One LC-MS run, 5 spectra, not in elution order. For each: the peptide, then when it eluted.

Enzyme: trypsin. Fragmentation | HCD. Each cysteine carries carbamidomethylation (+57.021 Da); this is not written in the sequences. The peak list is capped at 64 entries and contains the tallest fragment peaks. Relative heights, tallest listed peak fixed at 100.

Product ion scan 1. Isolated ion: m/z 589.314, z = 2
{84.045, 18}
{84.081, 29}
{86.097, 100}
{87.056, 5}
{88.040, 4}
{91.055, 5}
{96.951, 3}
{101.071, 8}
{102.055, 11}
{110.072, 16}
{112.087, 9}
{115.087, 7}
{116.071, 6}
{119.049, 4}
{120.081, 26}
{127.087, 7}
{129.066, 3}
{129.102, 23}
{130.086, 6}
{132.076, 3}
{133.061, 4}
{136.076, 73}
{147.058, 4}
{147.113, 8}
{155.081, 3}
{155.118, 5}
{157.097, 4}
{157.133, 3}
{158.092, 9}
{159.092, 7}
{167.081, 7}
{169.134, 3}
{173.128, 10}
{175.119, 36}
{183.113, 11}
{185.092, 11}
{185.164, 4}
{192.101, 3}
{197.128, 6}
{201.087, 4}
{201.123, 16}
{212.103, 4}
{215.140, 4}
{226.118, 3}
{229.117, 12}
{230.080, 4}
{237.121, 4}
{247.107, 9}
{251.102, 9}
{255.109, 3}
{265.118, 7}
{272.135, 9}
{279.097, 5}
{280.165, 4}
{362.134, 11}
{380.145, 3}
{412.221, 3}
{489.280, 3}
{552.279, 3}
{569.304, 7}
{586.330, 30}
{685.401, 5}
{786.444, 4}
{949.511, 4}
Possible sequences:
- IDYTVPSINR, probability 0.99
Peak assignments:
| m/z | ion |
|---|---|
| 86.10 | immonium L/I |
| 136.08 | immonium Y |
| 175.12 | y1 |
| 586.33 | y5 |
| 201.12 | a2 |
| 229.12 | b2 |
| 185.09 | int PS |
| 362.13 | int DYT-H2O |
| 247.11 | int YT-H2O |
| 158.09 | y1-NH3 |
| 251.10 | int DY-CO |
| 272.14 | y2-NH3 |
| 112.09 | immonium R-NH3 |
| 167.08 | int PS-H2O |
| 265.12 | int YT |
| 569.30 | y5-NH3 |
| 197.13 | int VP |
| 87.06 | immonium N |
| 685.40 | y6 |
| 279.10 | int DY |
| 157.10 | int PS-CO |
| 88.04 | immonium D |
| 786.44 | y7 |
| 237.12 | int YT-CO |
| 949.51 | y8 |
| 169.13 | int VP-CO |
| 380.15 | int DYT |
| 489.28 | y4 |
| 412.22 | int PSIN |
RT (min): 35.6

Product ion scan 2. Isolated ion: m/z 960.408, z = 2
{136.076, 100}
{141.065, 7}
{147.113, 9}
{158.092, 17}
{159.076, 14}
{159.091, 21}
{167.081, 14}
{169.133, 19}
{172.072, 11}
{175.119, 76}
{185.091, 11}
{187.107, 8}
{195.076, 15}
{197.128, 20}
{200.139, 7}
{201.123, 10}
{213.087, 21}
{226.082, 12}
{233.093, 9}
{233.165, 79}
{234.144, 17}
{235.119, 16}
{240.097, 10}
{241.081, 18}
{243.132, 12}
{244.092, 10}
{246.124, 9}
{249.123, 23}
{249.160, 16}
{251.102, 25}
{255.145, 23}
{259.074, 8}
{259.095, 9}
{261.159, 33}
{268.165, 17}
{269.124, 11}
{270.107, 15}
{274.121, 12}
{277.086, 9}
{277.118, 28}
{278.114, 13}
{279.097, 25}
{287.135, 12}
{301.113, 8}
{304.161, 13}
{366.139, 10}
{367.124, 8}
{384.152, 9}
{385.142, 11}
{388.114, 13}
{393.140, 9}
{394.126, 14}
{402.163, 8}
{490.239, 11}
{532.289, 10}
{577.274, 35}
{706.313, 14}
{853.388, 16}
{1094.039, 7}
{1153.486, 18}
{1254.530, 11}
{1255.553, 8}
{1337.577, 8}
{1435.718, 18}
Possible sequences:
- LFEEM(+15.99)TGNEFESWER, probability 0.99
Peak assignments:
| m/z | ion |
|---|---|
| 233.17 | a2 |
| 175.12 | y1 |
| 577.27 | y4 |
| 261.16 | b2 |
| 159.09 | immonium W |
| 1153.49 | y9 |
| 158.09 | y1-NH3 |
| 853.39 | y6 |
| 706.31 | y5 |
| 304.16 | y2 |
| 287.14 | y2-NH3 |
| 1254.53 | y10 |
| 490.24 | y3 |
| 1337.58 | y11-CH4SO |
| 301.11 | int GNE |
| 402.16 | int TGNE |
RT (min): 52.9

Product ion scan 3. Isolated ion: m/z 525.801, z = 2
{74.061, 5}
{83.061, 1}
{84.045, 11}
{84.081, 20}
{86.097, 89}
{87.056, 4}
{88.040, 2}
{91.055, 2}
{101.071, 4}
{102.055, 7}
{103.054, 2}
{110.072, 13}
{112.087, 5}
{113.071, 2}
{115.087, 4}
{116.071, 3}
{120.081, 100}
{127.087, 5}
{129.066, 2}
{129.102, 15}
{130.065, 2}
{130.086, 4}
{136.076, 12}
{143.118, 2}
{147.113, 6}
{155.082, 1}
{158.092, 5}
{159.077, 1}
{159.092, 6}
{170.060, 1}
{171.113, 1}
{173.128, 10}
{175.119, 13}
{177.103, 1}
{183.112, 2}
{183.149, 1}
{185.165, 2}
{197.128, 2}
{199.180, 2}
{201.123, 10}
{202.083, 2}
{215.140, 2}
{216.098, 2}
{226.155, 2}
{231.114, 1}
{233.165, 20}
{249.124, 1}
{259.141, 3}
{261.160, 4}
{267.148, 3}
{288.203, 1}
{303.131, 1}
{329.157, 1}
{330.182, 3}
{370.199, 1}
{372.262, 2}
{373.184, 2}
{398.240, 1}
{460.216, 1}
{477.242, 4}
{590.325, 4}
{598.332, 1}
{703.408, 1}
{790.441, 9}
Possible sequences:
- FISLISNTR, probability 0.99
Peak assignments:
| m/z | ion |
|---|---|
| 120.08 | immonium F |
| 86.10 | immonium L/I |
| 233.17 | a2 |
| 175.12 | y1 |
| 173.13 | int IS-CO |
| 201.12 | int IS |
| 790.44 | y7 |
| 158.09 | y1-NH3 |
| 112.09 | immonium R-NH3 |
| 74.06 | immonium T |
| 477.24 | y4 |
| 87.06 | immonium N |
| 590.33 | y5 |
| 261.16 | b2 |
| 330.18 | b3-H2O |
| 259.14 | y2-NH3 |
| 183.11 | int IS-H2O |
| 202.08 | int SN |
| 373.18 | y3-NH3 |
| 216.10 | int NT |
| 460.22 | y4-NH3 |
| 303.13 | int SNT |
| 703.41 | y6 |
RT (min): 36.0

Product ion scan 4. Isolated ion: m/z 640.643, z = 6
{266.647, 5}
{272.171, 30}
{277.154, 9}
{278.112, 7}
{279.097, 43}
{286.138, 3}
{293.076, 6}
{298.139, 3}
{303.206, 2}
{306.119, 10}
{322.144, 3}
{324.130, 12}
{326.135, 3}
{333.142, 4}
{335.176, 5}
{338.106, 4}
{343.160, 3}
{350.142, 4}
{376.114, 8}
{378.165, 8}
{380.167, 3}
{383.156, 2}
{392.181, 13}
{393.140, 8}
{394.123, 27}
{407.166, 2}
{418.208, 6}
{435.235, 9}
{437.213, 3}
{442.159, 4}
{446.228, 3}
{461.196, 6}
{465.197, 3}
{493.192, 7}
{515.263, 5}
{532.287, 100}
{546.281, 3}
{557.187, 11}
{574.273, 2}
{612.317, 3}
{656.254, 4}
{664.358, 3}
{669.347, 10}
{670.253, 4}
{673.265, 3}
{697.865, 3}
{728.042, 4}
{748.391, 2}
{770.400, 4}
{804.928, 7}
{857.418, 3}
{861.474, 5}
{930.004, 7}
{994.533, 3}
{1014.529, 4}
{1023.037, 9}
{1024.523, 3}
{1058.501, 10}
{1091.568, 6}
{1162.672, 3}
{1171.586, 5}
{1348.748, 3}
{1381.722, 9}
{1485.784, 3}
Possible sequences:
- IYDYDVYNDLGNPDHGEHLARPILGGSSTHPYPR, probability 0.99
Peak assignments:
| m/z | ion |
|---|---|
| 532.29 | y4 |
| 279.10 | int YD |
| 272.17 | y2 |
| 394.12 | int DYD |
| 392.18 | b3 |
| 324.13 | int HGE |
| 557.19 | int YDYD |
| 669.35 | y5 |
| 1058.50 | y10 |
| 306.12 | int HGE-H2O |
| 277.15 | b2 |
| 1023.04 | y19++ |
| 435.24 | y3 |
| 1381.72 | y13 |
| 393.14 | int YND |
| 378.17 | int YDV |
| 804.93 | y15++ |
| 493.19 | int DYDV |
| 278.11 | int YN |
| 930.00 | y17++ |
| 418.21 | y3-NH3 |
| 1091.57 | y20++ |
| 266.65 | y4++ |
| 861.47 | y16++ |
| 1171.59 | y11 |
| 335.18 | y5++ |
| 515.26 | y4-NH3 |
| 728.04 | y20+++ |
| 770.40 | y6 |
| 333.14 | int GSST |
| 442.16 | int YDY |
| 1014.53 | y19-NH3++ |
| 857.42 | y7 |
| 343.16 | int NDL |
| 994.53 | y18++ |
| 437.21 | int GEHL |
| 673.27 | int PDHGEH |
| 286.14 | int DLG |
| 407.17 | int PDHG |
RT (min): 47.0

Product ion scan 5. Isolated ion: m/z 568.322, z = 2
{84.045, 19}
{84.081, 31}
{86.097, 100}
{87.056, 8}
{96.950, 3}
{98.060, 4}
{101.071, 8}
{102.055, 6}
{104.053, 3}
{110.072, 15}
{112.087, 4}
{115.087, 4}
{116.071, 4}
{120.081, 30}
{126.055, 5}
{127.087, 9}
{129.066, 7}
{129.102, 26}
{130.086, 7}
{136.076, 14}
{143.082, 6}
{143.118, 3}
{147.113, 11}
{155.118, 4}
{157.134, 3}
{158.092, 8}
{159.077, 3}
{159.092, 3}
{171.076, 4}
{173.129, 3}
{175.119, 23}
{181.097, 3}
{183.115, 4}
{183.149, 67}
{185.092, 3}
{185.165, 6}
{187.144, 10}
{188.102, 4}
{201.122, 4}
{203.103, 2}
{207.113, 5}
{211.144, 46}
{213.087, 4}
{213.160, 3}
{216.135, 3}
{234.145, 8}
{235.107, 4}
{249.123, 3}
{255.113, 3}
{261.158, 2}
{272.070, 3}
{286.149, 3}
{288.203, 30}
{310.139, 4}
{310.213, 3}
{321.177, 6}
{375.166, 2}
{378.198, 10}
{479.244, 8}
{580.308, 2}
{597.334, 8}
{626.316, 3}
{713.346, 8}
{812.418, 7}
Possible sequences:
- IPLVSFTGSSK, probability 0.99
Peak assignments:
| m/z | ion |
|---|---|
| 86.10 | immonium L/I |
| 183.15 | a2 |
| 211.14 | b2 |
| 84.08 | immonium K-NH3 |
| 120.08 | immonium F |
| 129.10 | y1-H2O |
| 147.11 | y1 |
| 378.20 | y4 |
| 234.15 | y2 |
| 479.24 | y5 |
| 713.35 | y7 |
| 130.09 | y1-NH3 |
| 812.42 | y8 |
| 185.17 | int LV-CO |
| 321.18 | y3 |
| 207.11 | int SF-CO |
| 235.11 | int SF |
| 159.08 | int TG |
| 626.32 | y6 |
| 249.12 | int FT |
| 213.16 | int LV |
| 216.14 | y2-H2O |
| 310.21 | int PLV |
RT (min): 38.1